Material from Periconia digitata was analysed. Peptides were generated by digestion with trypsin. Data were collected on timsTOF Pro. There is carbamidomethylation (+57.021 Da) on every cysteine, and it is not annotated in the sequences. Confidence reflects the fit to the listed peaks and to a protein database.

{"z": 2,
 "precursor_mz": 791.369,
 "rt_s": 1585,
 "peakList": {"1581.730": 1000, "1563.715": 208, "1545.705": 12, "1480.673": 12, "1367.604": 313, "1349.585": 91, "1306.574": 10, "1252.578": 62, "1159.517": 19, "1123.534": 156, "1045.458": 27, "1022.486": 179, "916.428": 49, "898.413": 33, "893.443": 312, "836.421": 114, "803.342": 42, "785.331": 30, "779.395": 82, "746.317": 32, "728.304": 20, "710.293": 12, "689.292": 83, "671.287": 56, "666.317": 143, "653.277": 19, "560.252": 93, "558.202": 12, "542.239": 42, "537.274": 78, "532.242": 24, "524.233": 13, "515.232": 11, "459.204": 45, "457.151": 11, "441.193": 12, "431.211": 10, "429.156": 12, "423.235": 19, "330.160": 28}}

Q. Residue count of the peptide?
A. It has 14 residues.

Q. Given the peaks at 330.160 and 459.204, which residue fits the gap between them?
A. Between the peaks lies a gap of 129.044, matching glutamate (E), for which the residue mass is 129.043.

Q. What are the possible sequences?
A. {"TIDETEGGIENFTR": "99%"}

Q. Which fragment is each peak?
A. {"b3": 330.160, "y3": 423.235, "a4": 431.211, "b4-H2O": 441.193, "b4": 459.204, "y4": 537.274, "b5-H2O": 542.239, "b5": 560.252, "y5": 666.317, "b6-H2O": 671.287, "b6": 689.292, "b7-H2O": 728.304, "b7": 746.317, "y6": 779.395, "b8-H2O": 785.331, "b8": 803.342, "y7": 836.421, "y8": 893.443, "b9-H2O": 898.413, "b9": 916.428, "y9": 1022.486, "b10": 1045.458, "y10": 1123.534, "b11": 1159.517, "y11": 1252.578, "b12": 1306.574, "y12-H2O": 1349.585, "y12": 1367.604, "y13": 1480.673, "parent": 1581.730}

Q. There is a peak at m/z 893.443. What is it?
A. The identity of the m/z 893.443 peak is y8: the last 8 residues (GGIENFTR), charge 1+.

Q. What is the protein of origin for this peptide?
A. 1,4-alpha-glucan-branching enzyme (PDIGIT_LOCUS4141, A0A9W4U7Z1), residues 53 to 66.

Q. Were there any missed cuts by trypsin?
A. Missed sites: 0.

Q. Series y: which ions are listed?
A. y3, y4, y5, y6, y7, y8, y9, y10, y11, y12 and y13.